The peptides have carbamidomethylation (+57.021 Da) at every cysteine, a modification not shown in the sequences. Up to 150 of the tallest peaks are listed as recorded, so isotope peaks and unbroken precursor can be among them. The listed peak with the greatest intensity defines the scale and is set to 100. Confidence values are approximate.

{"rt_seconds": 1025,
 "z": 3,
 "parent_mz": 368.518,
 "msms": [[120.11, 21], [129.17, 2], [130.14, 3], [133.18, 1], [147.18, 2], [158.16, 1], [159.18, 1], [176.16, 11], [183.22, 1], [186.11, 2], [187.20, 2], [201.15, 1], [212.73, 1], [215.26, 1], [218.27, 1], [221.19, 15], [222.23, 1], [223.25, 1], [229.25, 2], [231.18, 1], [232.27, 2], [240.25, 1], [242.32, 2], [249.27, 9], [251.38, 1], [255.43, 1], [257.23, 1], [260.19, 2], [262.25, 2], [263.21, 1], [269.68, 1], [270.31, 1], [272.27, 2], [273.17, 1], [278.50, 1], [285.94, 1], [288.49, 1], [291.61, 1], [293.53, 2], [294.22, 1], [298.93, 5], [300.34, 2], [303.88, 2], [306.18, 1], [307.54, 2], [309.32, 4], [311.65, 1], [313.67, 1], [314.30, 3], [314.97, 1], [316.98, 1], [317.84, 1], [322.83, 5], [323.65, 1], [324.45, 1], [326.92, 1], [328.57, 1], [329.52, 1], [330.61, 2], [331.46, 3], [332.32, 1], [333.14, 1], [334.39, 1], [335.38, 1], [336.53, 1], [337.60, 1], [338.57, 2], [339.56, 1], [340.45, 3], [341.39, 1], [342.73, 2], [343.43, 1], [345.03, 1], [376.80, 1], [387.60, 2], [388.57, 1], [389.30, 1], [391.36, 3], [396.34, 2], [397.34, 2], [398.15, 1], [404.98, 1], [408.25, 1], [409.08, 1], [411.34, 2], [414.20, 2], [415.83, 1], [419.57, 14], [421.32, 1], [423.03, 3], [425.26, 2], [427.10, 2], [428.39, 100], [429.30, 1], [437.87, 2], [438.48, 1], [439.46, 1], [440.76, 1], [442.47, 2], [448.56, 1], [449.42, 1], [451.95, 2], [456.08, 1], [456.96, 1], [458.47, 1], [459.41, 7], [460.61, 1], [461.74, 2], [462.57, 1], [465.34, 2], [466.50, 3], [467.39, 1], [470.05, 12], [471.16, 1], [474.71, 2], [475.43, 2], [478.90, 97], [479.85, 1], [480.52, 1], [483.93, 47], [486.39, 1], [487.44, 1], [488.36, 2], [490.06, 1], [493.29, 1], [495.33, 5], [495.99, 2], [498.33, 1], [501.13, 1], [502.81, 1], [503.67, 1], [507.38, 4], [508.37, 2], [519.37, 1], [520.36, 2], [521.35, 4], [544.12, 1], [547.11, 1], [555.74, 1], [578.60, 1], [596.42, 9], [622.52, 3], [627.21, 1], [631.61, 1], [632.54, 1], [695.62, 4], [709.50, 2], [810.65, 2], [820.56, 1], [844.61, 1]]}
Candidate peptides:
* FTCVHQALK (0.99)
Theoretical neutral mass: 1102.5593 Da; Backbone bonds with an ion: 7 of 8; Protein: Plasma protease C1 inhibitor (SERPING1, P05155); Species: Homo sapiens; Precursor neutral mass: 1102.532 Da; Peptide ends: one end was not made by the enzyme
Labelled peaks: 260.19 (y_2), 331.46 (y_3), 459.41 (y_4), 596.42 (y_5), 298.93 (y_5++), 695.62 (y_6), 428.39 (y_7++), 478.90 (y_8++), 249.27 (b_2), 423.03 (b_7++), 129.17 (y_1-H2O), 242.32 (y_2-H2O), 470.05 (y_8-H2O++), 391.36 (b_3-H2O), 221.19 (a_2), 120.11 (Imm-F)

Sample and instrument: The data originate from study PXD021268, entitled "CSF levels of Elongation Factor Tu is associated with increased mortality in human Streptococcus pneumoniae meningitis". Biological source: Homo sapiens. Conditions of this sample: material: cerebrospinal fluid; clinical group: pneumococcal meningitis; time: hospital admission, before antibiotics. For digestion, trypsin was used. The measurements used LTQ Orbitrap as the mass spectrometer and CID for fragmentation. MS2 resolution: low (0.5 m/z tolerance).